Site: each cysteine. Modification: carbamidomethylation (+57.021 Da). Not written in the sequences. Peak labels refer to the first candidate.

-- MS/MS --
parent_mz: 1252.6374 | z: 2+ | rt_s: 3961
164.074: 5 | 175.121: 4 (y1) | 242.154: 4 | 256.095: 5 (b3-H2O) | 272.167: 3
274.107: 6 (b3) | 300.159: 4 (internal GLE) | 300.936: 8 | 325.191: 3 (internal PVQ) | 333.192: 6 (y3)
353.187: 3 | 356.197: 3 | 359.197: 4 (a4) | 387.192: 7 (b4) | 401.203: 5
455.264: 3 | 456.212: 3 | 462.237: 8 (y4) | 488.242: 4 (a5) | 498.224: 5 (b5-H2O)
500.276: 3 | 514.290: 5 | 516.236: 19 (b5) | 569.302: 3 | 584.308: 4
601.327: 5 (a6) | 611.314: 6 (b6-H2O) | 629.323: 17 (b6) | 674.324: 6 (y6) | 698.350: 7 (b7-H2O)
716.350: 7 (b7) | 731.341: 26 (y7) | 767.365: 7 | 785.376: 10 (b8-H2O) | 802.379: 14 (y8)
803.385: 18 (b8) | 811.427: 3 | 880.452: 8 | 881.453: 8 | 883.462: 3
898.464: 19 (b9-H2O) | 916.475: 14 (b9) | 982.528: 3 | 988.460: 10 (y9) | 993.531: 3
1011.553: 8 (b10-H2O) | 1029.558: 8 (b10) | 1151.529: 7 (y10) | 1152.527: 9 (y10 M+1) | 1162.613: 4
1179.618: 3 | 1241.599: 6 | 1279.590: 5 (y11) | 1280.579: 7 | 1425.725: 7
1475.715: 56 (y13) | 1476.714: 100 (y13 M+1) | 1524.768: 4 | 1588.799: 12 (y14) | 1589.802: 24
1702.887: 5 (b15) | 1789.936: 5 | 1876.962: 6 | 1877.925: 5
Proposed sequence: DTGLEISSLLPVQYWAGPDESAR, 99%
Elemental formula: C111H170N28O38
Mass error: +14.8 ppm
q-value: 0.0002
Measured neutral mass: 2503.260 Da
Residues the ladder does not order: D1-G3, P11-V12, P18-D19, S21-A22

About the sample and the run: Sample conditions: material: bacterial cells; medium: meat simulation medium; time: exponential growth phase. The proteins underwent trypsin digestion. The instrument in this experiment was Q Exactive HF-X; ions were fragmented by HCD.